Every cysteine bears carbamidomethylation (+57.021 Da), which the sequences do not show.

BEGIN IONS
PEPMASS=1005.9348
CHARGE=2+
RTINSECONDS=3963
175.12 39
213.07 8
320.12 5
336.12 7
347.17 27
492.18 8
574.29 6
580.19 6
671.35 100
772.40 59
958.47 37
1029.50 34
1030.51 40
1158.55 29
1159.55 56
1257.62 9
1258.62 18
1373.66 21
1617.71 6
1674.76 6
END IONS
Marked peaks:
m/z 175.12: y1
m/z 320.12: b3-H2O
m/z 336.12: int YGD
m/z 347.17: y3
m/z 492.18: b5-H2O
m/z 574.29: y6
m/z 671.35: y7
m/z 772.40: y8
m/z 958.47: y9
m/z 1158.55: y11
m/z 1257.62: y12
Rank 1: SSYGDEDVEAWTPGAVGDR - secure, 99%
Modified residues: none | Measured neutral mass: 2009.855 Da

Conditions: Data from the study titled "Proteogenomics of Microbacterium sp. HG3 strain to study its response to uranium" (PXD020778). Sample organism: Microbacterium sp. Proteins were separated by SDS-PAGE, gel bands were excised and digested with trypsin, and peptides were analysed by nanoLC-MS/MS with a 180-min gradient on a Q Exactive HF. Conditions of this sample: strain: HG3. Proteolysis was carried out with trypsin. Acquired on Q Exactive HF.